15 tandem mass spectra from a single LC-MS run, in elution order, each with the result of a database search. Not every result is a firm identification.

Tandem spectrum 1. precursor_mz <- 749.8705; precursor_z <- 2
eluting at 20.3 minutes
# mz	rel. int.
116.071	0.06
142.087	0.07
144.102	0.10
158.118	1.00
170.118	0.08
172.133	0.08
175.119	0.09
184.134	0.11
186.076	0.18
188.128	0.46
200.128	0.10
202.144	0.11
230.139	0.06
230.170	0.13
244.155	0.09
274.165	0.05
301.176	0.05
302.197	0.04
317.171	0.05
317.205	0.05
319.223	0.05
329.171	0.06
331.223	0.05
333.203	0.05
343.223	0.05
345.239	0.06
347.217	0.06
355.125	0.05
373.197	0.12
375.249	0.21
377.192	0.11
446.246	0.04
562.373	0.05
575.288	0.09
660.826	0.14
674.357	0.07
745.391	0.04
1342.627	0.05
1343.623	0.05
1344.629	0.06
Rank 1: [TMT6plex]-SQ[Deamidated]EVATNSNYR
Estimated confidence: likely
Runners-up: -
Precursor neutral mass: 1497.726 Da
Ions assigned: 175.119 -> y1, 230.170 -> cleaved tag, 317.205 -> b1, 446.246 -> b2, 575.288 -> b3, 674.357 -> b4, 745.391 -> b5

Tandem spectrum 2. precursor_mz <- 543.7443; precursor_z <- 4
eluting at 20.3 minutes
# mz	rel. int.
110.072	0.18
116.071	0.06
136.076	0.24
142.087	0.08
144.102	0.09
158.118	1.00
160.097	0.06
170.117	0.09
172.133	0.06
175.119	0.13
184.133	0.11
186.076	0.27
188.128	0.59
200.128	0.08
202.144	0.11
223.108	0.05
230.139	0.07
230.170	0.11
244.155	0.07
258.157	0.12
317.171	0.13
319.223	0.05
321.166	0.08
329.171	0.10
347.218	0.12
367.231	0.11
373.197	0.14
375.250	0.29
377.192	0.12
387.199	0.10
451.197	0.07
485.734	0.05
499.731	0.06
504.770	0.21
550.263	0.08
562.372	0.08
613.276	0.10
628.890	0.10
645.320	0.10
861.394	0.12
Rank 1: [TMT6plex]-HYDTDHSGTIN[Deamidated]SYEM[Oxidation]R
Estimated confidence: possible
Runners-up: -
Precursor neutral mass: 2170.948 Da
Ions assigned: 110.072 -> imm. H, 136.076 -> imm. Y, 175.119 -> y1, 230.170 -> cleaved tag, 258.157 -> y2-CH4SO, 367.231 -> b1, 387.199 -> y3-CH4SO, 451.197 -> y3, 499.731 -> b6^2, 550.263 -> y4-CH4SO, 613.276 -> b9-H2O^2, 645.320 -> b3, 861.394 -> b5

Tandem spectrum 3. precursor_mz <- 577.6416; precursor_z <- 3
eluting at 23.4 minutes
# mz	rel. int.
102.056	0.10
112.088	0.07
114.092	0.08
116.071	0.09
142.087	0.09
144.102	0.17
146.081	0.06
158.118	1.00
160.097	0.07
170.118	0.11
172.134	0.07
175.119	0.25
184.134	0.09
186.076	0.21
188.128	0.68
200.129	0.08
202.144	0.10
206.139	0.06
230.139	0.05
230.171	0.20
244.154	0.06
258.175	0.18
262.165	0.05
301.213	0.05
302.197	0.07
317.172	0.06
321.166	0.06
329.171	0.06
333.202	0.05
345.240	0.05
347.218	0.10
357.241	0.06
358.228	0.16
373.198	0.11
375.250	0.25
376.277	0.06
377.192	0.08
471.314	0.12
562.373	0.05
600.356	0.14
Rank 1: [TMT6plex]-QLEQENEDLARR picked at isotope +1
Estimated confidence: likely
Runners-up: -
Precursor neutral mass: 1729.903 Da (M+1 peak)
Ions assigned: 102.056 -> imm. E, 112.088 -> imm. R-NH3, 175.119 -> y1, 230.171 -> cleaved tag, 258.175 -> y4^2, 358.228 -> b1, 471.314 -> b2, 600.356 -> b3

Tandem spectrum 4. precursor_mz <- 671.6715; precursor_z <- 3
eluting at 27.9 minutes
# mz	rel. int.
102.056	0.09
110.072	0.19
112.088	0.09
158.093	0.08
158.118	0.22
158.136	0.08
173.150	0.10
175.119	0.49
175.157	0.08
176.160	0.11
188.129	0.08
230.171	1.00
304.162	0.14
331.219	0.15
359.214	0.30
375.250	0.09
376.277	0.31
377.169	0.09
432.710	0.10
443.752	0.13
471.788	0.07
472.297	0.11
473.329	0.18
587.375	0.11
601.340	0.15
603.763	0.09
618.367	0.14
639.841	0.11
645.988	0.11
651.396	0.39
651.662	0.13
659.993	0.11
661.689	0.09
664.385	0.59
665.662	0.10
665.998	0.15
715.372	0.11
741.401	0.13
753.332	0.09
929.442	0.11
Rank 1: [TMT6plex]-ELENEVENEQK[TMT6plex]R, carrying a calcium ion in place of two protons (+37.947 Da) at an undetermined site
Estimated confidence: possible
Runners-up: -
Precursor neutral mass: 2011.993 Da
Ions assigned: 102.056 -> imm. E, 112.088 -> imm. R-NH3, 158.093 -> y1-NH3, 175.119 -> y1, 230.171 -> cleaved tag, 331.219 -> a1, 359.214 -> b1, 443.752 -> y5-NH3^2, 472.297 -> b2, 601.340 -> b3, 665.662 -> p-H2O^3, 665.998 -> p-NH3^3

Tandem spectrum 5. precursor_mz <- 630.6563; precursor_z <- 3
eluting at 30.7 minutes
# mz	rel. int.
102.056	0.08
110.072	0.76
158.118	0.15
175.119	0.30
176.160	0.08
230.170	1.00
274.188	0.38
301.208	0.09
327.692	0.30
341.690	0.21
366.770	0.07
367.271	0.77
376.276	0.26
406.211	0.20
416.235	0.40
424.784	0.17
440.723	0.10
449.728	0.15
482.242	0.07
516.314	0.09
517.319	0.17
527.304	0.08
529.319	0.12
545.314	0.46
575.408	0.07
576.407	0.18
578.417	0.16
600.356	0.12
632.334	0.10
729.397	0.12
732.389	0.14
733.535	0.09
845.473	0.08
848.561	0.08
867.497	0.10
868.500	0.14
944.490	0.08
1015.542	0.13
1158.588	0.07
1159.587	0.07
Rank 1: [TMT6plex]-SK[Succinyl]HESM[Oxidation]ISELEVR
Estimated confidence: probable
Runners-up: -
Chemical formula: C76[13C]4H133N20[15N]O29S; Share of listed intensity explained: 53%; Precursor neutral mass: 1888.947 Da; Residues whose order the peaks leave open: S1-K2, S8-E9, L10-E11
Ions assigned: 102.056 -> imm. E, 110.072 -> imm. H, 175.119 -> y1, 230.170 -> cleaved tag, 274.188 -> y2, 341.690 -> b3^2, 406.211 -> b4^2, 440.723 -> b5-H2O^2, 449.728 -> b5^2, 516.314 -> y4, 517.319 -> a2, 527.304 -> b2-H2O, 545.314 -> b2, 732.389 -> y6, 845.473 -> y7, 1015.542 -> y9-CH4SO

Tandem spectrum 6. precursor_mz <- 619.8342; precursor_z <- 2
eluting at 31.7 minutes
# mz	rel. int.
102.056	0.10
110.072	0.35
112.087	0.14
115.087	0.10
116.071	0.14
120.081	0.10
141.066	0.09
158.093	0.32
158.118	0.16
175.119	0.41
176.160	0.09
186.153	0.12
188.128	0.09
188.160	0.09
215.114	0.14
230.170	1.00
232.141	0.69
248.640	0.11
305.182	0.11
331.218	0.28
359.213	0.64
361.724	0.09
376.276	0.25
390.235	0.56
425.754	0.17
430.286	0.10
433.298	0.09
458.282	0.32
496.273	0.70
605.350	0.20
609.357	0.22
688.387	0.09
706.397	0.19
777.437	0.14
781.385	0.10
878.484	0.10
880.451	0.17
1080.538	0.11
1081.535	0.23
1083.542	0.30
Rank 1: [TMT6plex]-EVFTATEGR
Estimated confidence: confident
Runners-up: -
Chemical formula: C51[13C]4H88N13[15N]O18; Share of listed intensity explained: 56%; Precursor neutral mass: 1237.654 Da; Residues whose order the peaks leave open: none
Ions assigned: 102.056 -> imm. E, 112.087 -> imm. R-NH3, 120.081 -> imm. F, 158.093 -> y1-NH3, 175.119 -> y1, 215.114 -> y2-NH3, 230.170 -> cleaved tag, 232.141 -> y2, 331.218 -> a1, 359.213 -> b1, 430.286 -> a2, 458.282 -> b2, 605.350 -> b3, 688.387 -> b4-H2O, 706.397 -> b4, 777.437 -> b5, 781.385 -> y7, 878.484 -> b6, 880.451 -> y8

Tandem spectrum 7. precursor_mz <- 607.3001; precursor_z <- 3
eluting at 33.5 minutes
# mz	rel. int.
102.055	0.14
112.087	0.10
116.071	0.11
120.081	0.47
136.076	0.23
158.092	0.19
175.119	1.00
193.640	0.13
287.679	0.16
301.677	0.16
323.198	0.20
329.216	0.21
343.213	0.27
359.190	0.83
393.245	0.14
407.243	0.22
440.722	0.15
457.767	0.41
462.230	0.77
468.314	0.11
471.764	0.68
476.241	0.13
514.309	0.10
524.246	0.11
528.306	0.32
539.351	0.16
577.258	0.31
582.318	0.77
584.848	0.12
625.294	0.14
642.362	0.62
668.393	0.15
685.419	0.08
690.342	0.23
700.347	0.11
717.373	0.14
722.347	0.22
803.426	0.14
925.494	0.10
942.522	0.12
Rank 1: no peptide assigned
Precursor neutral mass: 1818.878 Da

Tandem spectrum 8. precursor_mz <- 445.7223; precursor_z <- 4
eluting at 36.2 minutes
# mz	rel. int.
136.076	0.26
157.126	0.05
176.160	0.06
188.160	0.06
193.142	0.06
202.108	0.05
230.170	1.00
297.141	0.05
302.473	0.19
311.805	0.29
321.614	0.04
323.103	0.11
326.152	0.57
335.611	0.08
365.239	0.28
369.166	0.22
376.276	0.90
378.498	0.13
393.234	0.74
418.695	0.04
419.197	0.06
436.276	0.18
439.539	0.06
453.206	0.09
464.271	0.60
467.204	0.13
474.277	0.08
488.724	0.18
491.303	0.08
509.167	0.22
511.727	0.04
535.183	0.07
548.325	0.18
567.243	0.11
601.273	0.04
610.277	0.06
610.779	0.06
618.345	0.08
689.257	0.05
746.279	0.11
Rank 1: [TMT6plex]-YAPGYNAEVGDK[TMT6plex] + a calcium ion in place of two protons (+37.947 Da) (site open)
Estimated confidence: probable
Runners-up: -
Precursor neutral mass: 1778.860 Da
Ions assigned: 136.076 -> imm. Y, 230.170 -> cleaved tag, 365.239 -> a1, 376.276 -> y1, 393.234 -> b1, 436.276 -> a2, 464.271 -> b2, 474.277 -> y2-NH3, 491.303 -> y2, 548.325 -> y3, 601.273 -> y9-H2O^2, 610.277 -> y9^2, 610.779 -> y9^2 M+1, 618.345 -> b4

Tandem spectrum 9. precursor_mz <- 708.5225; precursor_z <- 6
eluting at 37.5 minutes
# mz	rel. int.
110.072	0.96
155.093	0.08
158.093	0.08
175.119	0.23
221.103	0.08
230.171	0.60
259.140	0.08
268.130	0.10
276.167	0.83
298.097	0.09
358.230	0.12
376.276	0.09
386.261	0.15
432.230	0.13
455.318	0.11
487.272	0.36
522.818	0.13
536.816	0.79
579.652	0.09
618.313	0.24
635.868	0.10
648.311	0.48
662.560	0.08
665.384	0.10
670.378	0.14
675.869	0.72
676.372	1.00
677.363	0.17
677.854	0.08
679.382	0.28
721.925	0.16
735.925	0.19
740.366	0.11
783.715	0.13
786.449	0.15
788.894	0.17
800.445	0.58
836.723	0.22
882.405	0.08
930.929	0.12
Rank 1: [TMT6plex]-QEMPK[TMT6plex]PTSLEHC[Carbamidomethyl]EEEVERPTEEK[TMT6plex]DGWETR picked at isotope +2
Estimated confidence: confident
Runners-up: -
Chemical formula: C172[13C]12H290N45[15N]3O62S2; Share of listed intensity explained: 67%; Precursor neutral mass: 4245.091 Da (M+2 peak); Residues whose order the peaks leave open: P4-K5, P6-T7, C12-R18, T20-D24, G25-E27
Ions assigned: 110.072 -> imm. H, 158.093 -> y1-NH3, 175.119 -> y1, 230.171 -> cleaved tag, 259.140 -> y2-NH3, 276.167 -> y2, 298.097 -> int HC[Carbamidomethyl], 358.230 -> b1, 455.318 -> int PK[TMT6plex], 487.272 -> b2, 536.816 -> b5^2, 579.652 -> b11^3, 618.313 -> b3, 635.868 -> b7^2, 648.311 -> y5, 670.378 -> b8-H2O^2, 679.382 -> b8^2, 735.925 -> b9^2, 740.366 -> y10^2, 788.894 -> y11^2, 800.445 -> b10^2, 836.723 -> y18^3, 882.405 -> y19^3

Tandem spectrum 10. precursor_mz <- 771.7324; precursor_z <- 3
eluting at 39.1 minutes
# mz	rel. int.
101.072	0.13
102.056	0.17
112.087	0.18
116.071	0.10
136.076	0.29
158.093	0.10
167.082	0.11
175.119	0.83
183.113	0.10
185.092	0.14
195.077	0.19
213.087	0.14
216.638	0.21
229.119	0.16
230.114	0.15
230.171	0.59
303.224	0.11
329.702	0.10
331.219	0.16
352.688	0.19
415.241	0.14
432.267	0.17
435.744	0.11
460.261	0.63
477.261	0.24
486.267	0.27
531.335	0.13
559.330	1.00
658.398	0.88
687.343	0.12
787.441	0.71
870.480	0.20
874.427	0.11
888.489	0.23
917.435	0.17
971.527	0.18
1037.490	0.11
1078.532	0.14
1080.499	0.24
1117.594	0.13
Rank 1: [TMT6plex]-TEVVETTQVYTEE[Methyl]ETRR
Estimated confidence: possible
Runners-up: [TMT6plex]-TEVVETTQVYTEEE[Methyl]TRR, possible
Same sequence; the site is what is uncertain.
Precursor neutral mass: 2312.175 Da
Ions assigned (top candidate): 101.072 -> imm. Q, 102.056 -> imm. E, 112.087 -> imm. R-NH3, 136.076 -> imm. Y, 158.093 -> y1-NH3, 175.119 -> y1, 216.638 -> y3^2, 229.119 -> int EV, 230.114 -> int TQ, 230.171 -> cleaved tag, 303.224 -> a1, 331.219 -> b1, 352.688 -> y5^2, 415.241 -> y3-NH3, 432.267 -> y3, 460.261 -> b2, 531.335 -> a3, 559.330 -> b3, 658.398 -> b4, 687.343 -> y5-NH3, 787.441 -> b5, 870.480 -> b6-H2O, 888.489 -> b6, 917.435 -> y7-NH3, 971.527 -> b7-H2O, 1080.499 -> y8-NH3, 1117.594 -> b8

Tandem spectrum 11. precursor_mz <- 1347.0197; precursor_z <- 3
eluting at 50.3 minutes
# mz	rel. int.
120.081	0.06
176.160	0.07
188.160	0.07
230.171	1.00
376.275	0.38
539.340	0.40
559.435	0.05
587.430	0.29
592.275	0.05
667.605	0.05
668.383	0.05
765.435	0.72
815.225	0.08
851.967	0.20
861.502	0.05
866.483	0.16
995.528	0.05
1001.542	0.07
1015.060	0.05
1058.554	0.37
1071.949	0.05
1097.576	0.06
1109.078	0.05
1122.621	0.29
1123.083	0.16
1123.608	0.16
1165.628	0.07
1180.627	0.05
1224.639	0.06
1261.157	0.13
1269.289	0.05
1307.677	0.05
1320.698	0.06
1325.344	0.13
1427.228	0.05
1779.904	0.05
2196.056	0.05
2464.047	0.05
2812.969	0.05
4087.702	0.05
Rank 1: [TMT6plex]-K[TMT6plex]YQEDFENMK[TMT6plex]DQ[Deamidated]IYFM[Oxidation]QTETPEYK[TMT6plex]
Estimated confidence: possible
Runners-up: [TMT6plex]-K[TMT6plex]YQEDFENMK[TMT6plex]DQIYFM[Oxidation]QTETPEYK[TMT6plex] picked at isotope +1, unlikely; [TMT6plex]-K[TMT6plex]YQEDFEN[Deamidated]MK[TMT6plex]DQIYFM[Oxidation]QTETPEYK[TMT6plex], unlikely
Deamidation and a 13C precursor both add about 1 Da.
Precursor neutral mass: 4038.037 Da
Ions assigned (top candidate): 120.081 -> imm. F, 230.171 -> cleaved tag, 376.275 -> y1, 539.340 -> y2, 559.435 -> a1, 587.430 -> b1, 668.383 -> y3, 765.435 -> y4, 866.483 -> y5, 995.528 -> y6, 1058.554 -> b11^2, 1122.621 -> b5, 1123.083 -> b12^2, 1224.639 -> y8, 1261.157 -> b14^2, 1307.677 -> y9-CH4SO

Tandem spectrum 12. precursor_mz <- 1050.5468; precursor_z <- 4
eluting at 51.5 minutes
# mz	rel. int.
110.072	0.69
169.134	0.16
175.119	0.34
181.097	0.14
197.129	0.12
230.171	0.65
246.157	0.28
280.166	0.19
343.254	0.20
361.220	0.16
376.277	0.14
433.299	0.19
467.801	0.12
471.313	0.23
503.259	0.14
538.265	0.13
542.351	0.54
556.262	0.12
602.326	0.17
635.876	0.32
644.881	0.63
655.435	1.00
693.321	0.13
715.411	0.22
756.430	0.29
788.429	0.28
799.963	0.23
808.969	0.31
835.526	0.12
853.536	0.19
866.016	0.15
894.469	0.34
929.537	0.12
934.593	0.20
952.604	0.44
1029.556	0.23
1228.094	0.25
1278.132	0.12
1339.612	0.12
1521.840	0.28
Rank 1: [TMT6plex]-IQALPTVPVTEEHVGSGLEC[Carbamidomethyl]PVC[Carbamidomethyl]K[TMT6plex]EDYALGESVR picked at isotope +1
Estimated confidence: probable
Runners-up: -
Chemical formula: C177[13C]8H299N45[15N]2O59S2; Share of listed intensity explained: 55%; Precursor neutral mass: 4198.158 Da (M+1 peak); Residues whose order the peaks leave open: P5-T6, P8-V14, G15-D26, Y27-E31, S32-V33
Ions assigned: 110.072 -> imm. H, 169.134 -> int VP-CO, 175.119 -> y1, 197.129 -> int VP, 230.171 -> cleaved tag, 343.254 -> b1, 361.220 -> y3, 471.313 -> b2, 542.351 -> b3, 556.262 -> int PVTEE, 655.435 -> b4, 693.321 -> int PVTEEH, 835.526 -> b6-H2O, 853.536 -> b6, 894.469 -> y8, 934.593 -> b7-H2O, 952.604 -> b7, 1228.094 -> y20^2

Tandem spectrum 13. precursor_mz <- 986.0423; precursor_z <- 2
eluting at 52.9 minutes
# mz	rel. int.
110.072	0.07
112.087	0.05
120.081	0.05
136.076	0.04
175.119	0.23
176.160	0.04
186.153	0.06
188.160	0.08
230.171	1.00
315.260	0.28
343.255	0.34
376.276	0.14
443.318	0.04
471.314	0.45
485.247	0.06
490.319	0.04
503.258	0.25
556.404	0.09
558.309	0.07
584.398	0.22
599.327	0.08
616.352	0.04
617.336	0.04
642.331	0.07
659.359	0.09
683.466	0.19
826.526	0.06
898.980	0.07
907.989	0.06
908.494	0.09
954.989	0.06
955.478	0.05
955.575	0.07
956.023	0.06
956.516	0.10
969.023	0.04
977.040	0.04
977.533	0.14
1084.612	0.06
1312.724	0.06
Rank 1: [TMT6plex]-IQLVE[Methyl]EELDRAQER
Estimated confidence: probable
Runners-up: -
Chemical formula: C81[13C]4H144N23[15N]O29; Share of listed intensity explained: 76%; Precursor neutral mass: 1970.070 Da; Residues whose order the peaks leave open: L8-D9, A11-E13
Ions assigned: 112.087 -> imm. R-NH3, 175.119 -> y1, 230.171 -> cleaved tag, 315.260 -> a1, 343.255 -> b1, 443.318 -> a2, 471.314 -> b2, 485.247 -> y4-H2O, 503.258 -> y4, 556.404 -> a3, 584.398 -> b3, 642.331 -> y5-NH3, 659.359 -> y5, 683.466 -> b4, 826.526 -> b5, 898.980 -> b13^2, 955.575 -> b6, 977.040 -> p-H2O^2, 977.533 -> p-NH3^2, 1084.612 -> b7, 1312.724 -> b9

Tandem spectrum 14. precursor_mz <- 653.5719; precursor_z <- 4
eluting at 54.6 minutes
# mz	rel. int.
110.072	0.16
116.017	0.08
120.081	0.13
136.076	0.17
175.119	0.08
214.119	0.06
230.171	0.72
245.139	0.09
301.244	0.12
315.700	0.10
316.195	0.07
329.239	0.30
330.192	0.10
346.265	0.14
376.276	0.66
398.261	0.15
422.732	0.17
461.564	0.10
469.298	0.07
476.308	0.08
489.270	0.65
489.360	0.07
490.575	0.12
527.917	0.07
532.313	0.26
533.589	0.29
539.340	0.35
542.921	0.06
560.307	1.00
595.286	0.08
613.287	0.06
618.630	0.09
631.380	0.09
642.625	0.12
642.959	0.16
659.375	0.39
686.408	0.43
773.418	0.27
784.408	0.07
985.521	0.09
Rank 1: [TMT6plex]-VC[Carbamidomethyl]AVNAAGVGPFSEPSDFYK[TMT6plex] + a calcium ion in place of two protons (+37.947 Da) (site open)
Estimated confidence: possible
Runners-up: -
Precursor neutral mass: 2610.258 Da
Ions assigned: 120.081 -> imm. F, 136.076 -> imm. Y, 214.119 -> int VN, 230.171 -> cleaved tag, 301.244 -> a1, 329.239 -> b1, 376.276 -> y1, 489.270 -> b2, 532.313 -> a3, 539.340 -> y2, 560.307 -> b3, 631.380 -> a4, 659.375 -> b4, 686.408 -> y3, 773.418 -> b5, 784.408 -> y4-NH3, 985.521 -> y6

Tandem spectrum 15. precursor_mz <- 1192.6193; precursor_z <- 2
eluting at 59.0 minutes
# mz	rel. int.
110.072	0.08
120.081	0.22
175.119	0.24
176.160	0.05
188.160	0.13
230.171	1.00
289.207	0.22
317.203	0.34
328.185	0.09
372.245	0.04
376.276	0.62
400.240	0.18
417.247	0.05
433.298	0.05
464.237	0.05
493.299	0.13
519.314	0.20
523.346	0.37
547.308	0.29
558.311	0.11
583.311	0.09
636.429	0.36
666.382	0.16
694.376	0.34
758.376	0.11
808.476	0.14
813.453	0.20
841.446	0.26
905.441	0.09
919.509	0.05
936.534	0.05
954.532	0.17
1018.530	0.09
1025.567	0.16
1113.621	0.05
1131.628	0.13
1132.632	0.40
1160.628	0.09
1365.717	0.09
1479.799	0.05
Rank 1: [TMT6plex]-SM[Oxidation]FFFLAQ[Deamidated]TEQGDIFK[TMT6plex]
Estimated confidence: likely
Runners-up: [TMT6plex]-SM[Oxidation]FFFLAQTEQGDIFK[TMT6plex] picked at isotope +1, unlikely
Deamidation and a 13C precursor both add about 1 Da.
Precursor neutral mass: 2383.224 Da
Ions assigned (top candidate): 120.081 -> imm. F, 230.171 -> cleaved tag, 289.207 -> a1, 317.203 -> b1, 376.276 -> y1, 400.240 -> b2-CH4SO, 464.237 -> b2, 523.346 -> y2, 547.308 -> b3-CH4SO, 583.311 -> a3, 636.429 -> y3, 694.376 -> b4-CH4SO, 758.376 -> b4, 808.476 -> y5, 841.446 -> b5-CH4SO, 905.441 -> b5, 919.509 -> y6-NH3, 936.534 -> y6, 954.532 -> b6-CH4SO, 1018.530 -> b6, 1025.567 -> b7-CH4SO, 1479.799 -> y11

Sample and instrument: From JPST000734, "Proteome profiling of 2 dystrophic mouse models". Sample species: Mus musculus. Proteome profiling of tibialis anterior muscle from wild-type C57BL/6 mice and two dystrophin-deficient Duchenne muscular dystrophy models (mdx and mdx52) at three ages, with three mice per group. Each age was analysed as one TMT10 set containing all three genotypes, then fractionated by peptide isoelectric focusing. Sample conditions: strain: C57BL/6 background; material: tibialis anterior muscle; health: mixed: healthy and Duchenne muscular dystrophy models; time: 16 weeks of age; multiplexed genotypes: wild type, mdx, mdx52 (3 mice each); fraction: IEF fraction 45. Proteins were proteolysed with trypsin. Which instrument and fragmentation? Q Exactive and HCD.